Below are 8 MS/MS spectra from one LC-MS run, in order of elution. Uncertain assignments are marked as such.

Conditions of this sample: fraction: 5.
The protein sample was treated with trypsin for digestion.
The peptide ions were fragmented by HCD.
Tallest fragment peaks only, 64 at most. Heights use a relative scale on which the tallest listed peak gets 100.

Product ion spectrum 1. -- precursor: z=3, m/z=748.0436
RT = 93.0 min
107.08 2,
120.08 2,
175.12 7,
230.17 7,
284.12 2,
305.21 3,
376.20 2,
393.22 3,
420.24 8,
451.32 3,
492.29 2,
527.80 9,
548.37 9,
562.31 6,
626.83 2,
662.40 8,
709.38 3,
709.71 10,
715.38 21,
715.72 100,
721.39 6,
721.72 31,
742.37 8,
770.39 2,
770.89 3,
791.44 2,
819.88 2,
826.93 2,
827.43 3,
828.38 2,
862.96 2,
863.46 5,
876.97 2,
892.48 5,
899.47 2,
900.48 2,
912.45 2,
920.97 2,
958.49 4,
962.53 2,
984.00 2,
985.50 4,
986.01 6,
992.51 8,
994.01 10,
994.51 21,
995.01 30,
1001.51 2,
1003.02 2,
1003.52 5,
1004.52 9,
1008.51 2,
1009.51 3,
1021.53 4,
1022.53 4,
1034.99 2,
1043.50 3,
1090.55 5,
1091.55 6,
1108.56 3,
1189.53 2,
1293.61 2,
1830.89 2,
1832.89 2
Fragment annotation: 175.12 -> y1 | 393.22 -> y3 | 492.29 -> y4 | 662.40 -> y6 | 791.44 -> y7 | 892.48 -> y8 | 1021.53 -> y9 | 420.24 -> b1 | 527.80 -> b4^2 | 376.20 -> y3-17 | 1003.52 -> y9-18 | 1090.55 -> y10-98 | 862.96 -> y13-98^2 | 562.31 -> b5-98^2 | 626.83 -> b6-98^2 | 770.39 -> b9-98^2 | 826.93 -> b10-98^2 | 715.38 -> parent-98^3 | 120.08 -> F immonium | 305.21 -> whole tag | 770.89 -> b9-98^2 13C | 827.43 -> b10-98^2 13C | 1022.53 -> y9 13C | 1091.55 -> y10-98 13C
Best hit: [TMTpro]-DK[TMTpro]SDS[Phospho]ETEGLVFAR (fairly confident); else [TMTpro]-DK[TMTpro]S[Phospho]DSETEGLVFAR (doubtful)
The peaks do not settle the modification site.

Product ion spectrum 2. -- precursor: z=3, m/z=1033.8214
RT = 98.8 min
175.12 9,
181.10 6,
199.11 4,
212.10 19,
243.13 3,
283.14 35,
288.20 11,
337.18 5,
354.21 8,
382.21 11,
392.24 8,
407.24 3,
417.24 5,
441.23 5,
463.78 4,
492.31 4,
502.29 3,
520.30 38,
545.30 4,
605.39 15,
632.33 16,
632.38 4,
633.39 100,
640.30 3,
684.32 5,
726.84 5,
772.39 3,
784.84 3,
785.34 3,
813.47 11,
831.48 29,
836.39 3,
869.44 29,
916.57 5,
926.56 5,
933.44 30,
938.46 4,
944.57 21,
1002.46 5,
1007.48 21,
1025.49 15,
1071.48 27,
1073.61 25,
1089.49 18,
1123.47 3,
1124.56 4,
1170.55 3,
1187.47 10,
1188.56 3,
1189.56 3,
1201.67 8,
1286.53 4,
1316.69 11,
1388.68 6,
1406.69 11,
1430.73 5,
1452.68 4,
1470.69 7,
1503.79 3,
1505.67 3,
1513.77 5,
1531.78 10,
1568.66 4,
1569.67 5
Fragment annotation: 175.12 -> y1 | 288.20 -> y2 | 417.24 -> y3 | 545.30 -> y4 | 632.33 -> y5 | 836.39 -> y7 | 933.44 -> y8 | 1187.47 -> y10 | 1286.53 -> y11 | 1568.66 -> y14 | 784.84 -> y14^2 | 392.24 -> b1 | 520.30 -> b2 | 633.39 -> b3 | 831.48 -> b5 | 944.57 -> b6 | 1073.61 -> b7 | 1201.67 -> b8 | 1316.69 -> b9 | 1430.73 -> b11 | 1531.78 -> b12 | 772.39 -> y7-64 | 869.44 -> y8-64 | 1002.46 -> y9-98 | 1089.49 -> y10-98 | 1123.47 -> y10-64 | 1188.56 -> y11-98 | 1470.69 -> y14-98 | 502.29 -> b2-18 | 813.47 -> b5-18 | 926.56 -> b6-18 | 1513.77 -> b12-18 | 492.31 -> a2 | 605.39 -> a3 | 916.57 -> a6 | 1503.79 -> a12 | 181.10 -> int. PT-18 | 199.11 -> int. PT | 212.10 -> int. PN | 243.13 -> int. LE | 283.14 -> int. PNA | 382.21 -> int. PNAV | 441.23 -> int. PTLE | 684.32 -> int. PTLEQD | 785.34 -> y14^2 13C | 1189.56 -> y11-98 13C | 1569.67 -> y14 13C
Best hit: [TMTpro]-SQLPTLEQDGGTPNAVSS[Phospho]PGM[Oxidation]SQELR (confident)

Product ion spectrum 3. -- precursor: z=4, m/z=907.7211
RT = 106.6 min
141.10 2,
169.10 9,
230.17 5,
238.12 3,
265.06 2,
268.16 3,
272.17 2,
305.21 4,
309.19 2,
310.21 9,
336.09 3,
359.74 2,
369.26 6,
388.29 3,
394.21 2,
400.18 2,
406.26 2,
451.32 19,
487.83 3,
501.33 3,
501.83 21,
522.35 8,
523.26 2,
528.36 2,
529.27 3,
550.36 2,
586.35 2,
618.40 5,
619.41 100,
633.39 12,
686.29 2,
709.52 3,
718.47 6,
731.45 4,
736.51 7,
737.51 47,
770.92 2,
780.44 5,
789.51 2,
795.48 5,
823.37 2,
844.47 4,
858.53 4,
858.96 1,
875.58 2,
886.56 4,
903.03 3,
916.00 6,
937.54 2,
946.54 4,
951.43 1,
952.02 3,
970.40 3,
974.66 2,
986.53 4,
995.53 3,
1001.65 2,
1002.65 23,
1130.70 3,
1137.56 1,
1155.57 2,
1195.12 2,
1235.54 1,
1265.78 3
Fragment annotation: 451.32 -> y1 | 522.35 -> y2 | 619.41 -> y3 | 310.21 -> y3^2 | 718.47 -> y4 | 359.74 -> y4^2 | 789.51 -> y5 | 886.56 -> y6 | 737.51 -> b1 | 369.26 -> b1^2 | 1002.65 -> b4 | 501.83 -> b4^2 | 550.36 -> b5^2 | 780.44 -> b9^2 | 844.47 -> b10^2 | 952.02 -> b12^2 | 995.53 -> b13^2 | 1195.12 -> b17^2 | 770.92 -> y12-98^2 | 1265.78 -> b7-98 | 633.39 -> b7-98^2 | 731.45 -> b9-98^2 | 795.48 -> b10-98^2 | 903.03 -> b12-98^2 | 946.54 -> b13-98^2 | 986.53 -> b13-18^2 | 709.52 -> a1 | 974.66 -> a4 | 141.10 -> int. PA-28 | 169.10 -> int. PA | 265.06 -> int. PS[Phospho] | 268.16 -> int. PAV | 336.09 -> int. S[Phospho]PA | 400.18 -> int. SQSP | 686.29 -> int. PPS[Phospho]PVQ | 305.21 -> whole tag
Best hit: [TMTpro]-K[TMTpro]PPAPPS[Phospho]PVQSQSPSTNWS[Phospho]PAVPAK[TMTpro] (fairly confident)

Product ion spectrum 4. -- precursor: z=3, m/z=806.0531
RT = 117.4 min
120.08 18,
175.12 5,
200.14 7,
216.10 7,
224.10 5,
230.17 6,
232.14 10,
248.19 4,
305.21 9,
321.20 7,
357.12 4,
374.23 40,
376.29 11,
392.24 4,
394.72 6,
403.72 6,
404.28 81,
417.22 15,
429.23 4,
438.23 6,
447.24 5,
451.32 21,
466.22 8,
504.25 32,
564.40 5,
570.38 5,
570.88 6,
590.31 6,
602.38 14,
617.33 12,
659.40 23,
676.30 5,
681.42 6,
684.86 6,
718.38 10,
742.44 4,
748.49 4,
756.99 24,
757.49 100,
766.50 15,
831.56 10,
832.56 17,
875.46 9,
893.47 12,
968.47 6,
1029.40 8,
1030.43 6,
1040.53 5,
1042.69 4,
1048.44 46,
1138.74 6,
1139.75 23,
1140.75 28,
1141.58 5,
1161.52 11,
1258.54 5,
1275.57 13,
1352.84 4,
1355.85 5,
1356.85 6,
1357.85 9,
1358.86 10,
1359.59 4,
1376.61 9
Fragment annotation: 175.12 -> y1 | 232.14 -> y2 | 417.22 -> y4 | 504.25 -> y5 | 617.33 -> y6 | 718.38 -> y7 | 1048.44 -> y9 | 1161.52 -> y10 | 1275.57 -> y11 | 1376.61 -> y12 | 404.28 -> b1 | 602.38 -> b3 | 659.40 -> b4 | 893.47 -> b6 | 1040.53 -> b7 | 1141.58 -> b8 | 1030.43 -> y9-18 | 1258.54 -> y11-17 | 1359.59 -> y12-17 | 742.44 -> b5-64 | 875.46 -> b6-18 | 376.29 -> a1 | 216.10 -> int. TN | 357.12 -> int. IY[Phospho] | 120.08 -> F immonium | 305.21 -> whole tag
Best hit: [TMTpro]-VPTGM[Oxidation]SFTNIY[Phospho]STLSGQGR (confident)

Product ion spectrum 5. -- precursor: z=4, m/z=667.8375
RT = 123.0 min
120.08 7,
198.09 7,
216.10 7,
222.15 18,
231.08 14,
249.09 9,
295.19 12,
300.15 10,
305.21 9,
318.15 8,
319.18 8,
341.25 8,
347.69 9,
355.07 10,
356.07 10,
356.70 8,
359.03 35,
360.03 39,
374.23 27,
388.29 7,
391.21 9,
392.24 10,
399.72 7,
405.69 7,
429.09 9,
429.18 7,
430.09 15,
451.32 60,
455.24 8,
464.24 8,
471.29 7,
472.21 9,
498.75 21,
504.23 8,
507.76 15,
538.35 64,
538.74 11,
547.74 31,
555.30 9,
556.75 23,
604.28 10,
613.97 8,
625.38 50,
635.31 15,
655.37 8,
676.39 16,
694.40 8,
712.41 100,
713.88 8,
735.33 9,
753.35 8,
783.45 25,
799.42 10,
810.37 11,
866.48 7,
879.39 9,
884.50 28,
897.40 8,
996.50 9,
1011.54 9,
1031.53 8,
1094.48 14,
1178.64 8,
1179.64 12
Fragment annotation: 451.32 -> y1 | 538.35 -> y2 | 625.38 -> y3 | 712.41 -> y4 | 783.45 -> y5 | 884.50 -> y6 | 1031.53 -> y7 | 472.21 -> b1 | 753.35 -> b4 | 810.37 -> b5 | 897.40 -> b6 | 694.40 -> y4-18 | 866.48 -> y6-18 | 507.76 -> y7-17^2 | 713.88 -> y11-17^2 | 471.29 -> b2-98 | 655.37 -> b4-98 | 735.33 -> b4-18 | 799.42 -> b6-98 | 879.39 -> b6-18 | 1094.48 -> b8-18 | 198.09 -> int. SQ-18 | 216.10 -> int. SQ | 231.08 -> int. M[Oxidation]T-18 | 249.09 -> int. M[Oxidation]T | 300.15 -> int. LEG | 318.15 -> int. GIM[Oxidation] | 305.21 -> whole tag
Best hit: [TMTpro]-S[Phospho]PPSGSQSLLEGIM[Oxidation]TASSSK[TMTpro] (confident)

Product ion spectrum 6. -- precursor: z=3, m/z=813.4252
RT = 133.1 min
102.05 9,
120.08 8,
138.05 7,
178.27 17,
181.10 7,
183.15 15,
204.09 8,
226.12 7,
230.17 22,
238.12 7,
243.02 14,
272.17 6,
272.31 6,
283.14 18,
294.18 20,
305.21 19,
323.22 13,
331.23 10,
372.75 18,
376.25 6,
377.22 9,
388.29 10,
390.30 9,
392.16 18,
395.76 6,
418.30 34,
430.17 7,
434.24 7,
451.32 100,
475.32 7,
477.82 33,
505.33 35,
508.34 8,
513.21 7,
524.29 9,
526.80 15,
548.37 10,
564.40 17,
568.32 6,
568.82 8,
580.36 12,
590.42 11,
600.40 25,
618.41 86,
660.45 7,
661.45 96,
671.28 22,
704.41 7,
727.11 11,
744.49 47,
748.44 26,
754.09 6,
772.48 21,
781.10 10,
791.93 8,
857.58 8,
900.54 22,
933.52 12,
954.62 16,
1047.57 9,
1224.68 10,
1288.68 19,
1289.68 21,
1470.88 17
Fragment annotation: 451.32 -> y1 | 564.40 -> y2 | 661.45 -> y3 | 331.23 -> y3^2 | 526.80 -> y6^2 | 418.30 -> b1 | 505.33 -> b2 | 618.41 -> b3 | 772.48 -> b5 | 900.54 -> b6 | 1047.57 -> b7 | 744.49 -> y4-98 | 372.75 -> y4-98^2 | 857.58 -> y5-98 | 954.62 -> y6-98 | 477.82 -> y6-98^2 | 568.32 -> y7-98^2 | 600.40 -> b3-18 | 1288.68 -> b10-98 | 390.30 -> a1 | 590.42 -> a3 | 283.14 -> int. PGQ | 392.16 -> int. T[Phospho]PI | 430.17 -> int. PGQM[Oxidation] | 305.21 -> whole tag | 568.82 -> y7-98^2 13C | 1289.68 -> b10-98 13C
Best hit: [TMTpro]-ISLPGQM[Oxidation]TGT[Phospho]PIT[Phospho]PLK[TMTpro] (fairly confident); else [TMTpro]-ISLPGQM[Oxidation]T[Phospho]GTPIT[Phospho]PLK[TMTpro] (doubtful)
The peaks do not settle the modification site.

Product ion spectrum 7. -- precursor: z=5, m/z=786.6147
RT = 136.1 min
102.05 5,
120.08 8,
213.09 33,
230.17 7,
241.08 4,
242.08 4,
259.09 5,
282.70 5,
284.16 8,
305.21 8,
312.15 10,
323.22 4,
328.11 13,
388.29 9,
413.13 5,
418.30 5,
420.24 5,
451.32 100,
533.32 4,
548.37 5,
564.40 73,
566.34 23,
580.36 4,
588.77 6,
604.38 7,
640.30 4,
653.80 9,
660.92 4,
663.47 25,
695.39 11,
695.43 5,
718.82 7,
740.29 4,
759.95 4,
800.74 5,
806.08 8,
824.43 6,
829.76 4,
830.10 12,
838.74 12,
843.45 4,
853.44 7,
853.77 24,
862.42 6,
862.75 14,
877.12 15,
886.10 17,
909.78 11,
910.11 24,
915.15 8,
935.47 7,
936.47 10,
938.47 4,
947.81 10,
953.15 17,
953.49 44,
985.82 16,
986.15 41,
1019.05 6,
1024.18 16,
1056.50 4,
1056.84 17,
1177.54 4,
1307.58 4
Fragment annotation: 451.32 -> y1 | 564.40 -> y2 | 282.70 -> y2^2 | 663.47 -> y3 | 418.30 -> b1 | 604.38 -> b5^2 | 660.92 -> b6^2 | 838.74 -> b16^3 | 862.42 -> b17^3 | 886.10 -> b18^3 | 909.78 -> b19^3 | 985.82 -> b21^3 | 1056.50 -> b23^3 | 695.43 -> b7-98^2 | 759.95 -> b8-98^2 | 843.45 -> b9-18^2 | 312.15 -> int. PDV | 328.11 -> int. DPD | 102.05 -> E immonium | 305.21 -> whole tag | 862.75 -> b17^3 13C | 910.11 -> b19^3 13C | 986.15 -> b21^3 13C
Best hit: [TMTpro]-IK[TMTpro]EEVLS[Phospho]ESETEAHQDAAALDPDVVIK[TMTpro] (fairly confident)

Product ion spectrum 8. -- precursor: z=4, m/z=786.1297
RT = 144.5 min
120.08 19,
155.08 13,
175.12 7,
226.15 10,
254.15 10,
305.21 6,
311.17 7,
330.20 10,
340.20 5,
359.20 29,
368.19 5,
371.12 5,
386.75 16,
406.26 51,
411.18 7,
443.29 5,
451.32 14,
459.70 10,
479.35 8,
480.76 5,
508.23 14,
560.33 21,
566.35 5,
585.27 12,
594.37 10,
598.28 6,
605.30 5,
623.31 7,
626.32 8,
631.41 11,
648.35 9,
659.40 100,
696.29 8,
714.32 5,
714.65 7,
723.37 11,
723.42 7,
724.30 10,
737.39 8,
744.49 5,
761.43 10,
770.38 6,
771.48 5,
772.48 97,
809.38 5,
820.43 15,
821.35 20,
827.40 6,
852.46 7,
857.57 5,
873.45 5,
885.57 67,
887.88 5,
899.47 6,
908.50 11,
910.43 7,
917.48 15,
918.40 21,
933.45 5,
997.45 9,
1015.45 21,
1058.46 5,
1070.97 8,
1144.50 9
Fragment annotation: 175.12 -> y1 | 359.20 -> y3 | 724.30 -> y6 | 821.35 -> y7 | 411.18 -> y7^2 | 918.40 -> y8 | 459.70 -> y8^2 | 1015.45 -> y9 | 508.23 -> y9^2 | 406.26 -> b1 | 560.33 -> b3 | 659.40 -> b4 | 772.48 -> b5 | 885.57 -> b6 | 626.32 -> y6-98 | 723.37 -> y7-98 | 820.43 -> y8-98 | 917.48 -> y9-98 | 997.45 -> y9-18 | 631.41 -> a4 | 744.49 -> a5 | 857.57 -> a6 | 155.08 -> int. PG | 254.15 -> int. PGV | 311.17 -> int. PGVG | 368.19 -> int. PGVGG | 120.08 -> F immonium | 305.21 -> whole tag
Best hit: [TMTpro]-TPGVLLPGVGGPSAFGM[Oxidation]TS[Phospho]PPPPTS[Phospho]PSR (leaning); else [TMTpro]-TPGVLLPGVGGPS[Phospho]AFGM[Oxidation]TSPPPPTS[Phospho]PSR (doubtful); else [TMTpro]-TPGVLLPGVGGPSAFGM[Oxidation]T[Phospho]SPPPPTS[Phospho]PSR (doubtful); else [TMTpro]-TPGVLLPGVGGPSAFGM[Oxidation]TS[Phospho]PPPPT[Phospho]SPSR (doubtful)
The peaks do not settle the modification site.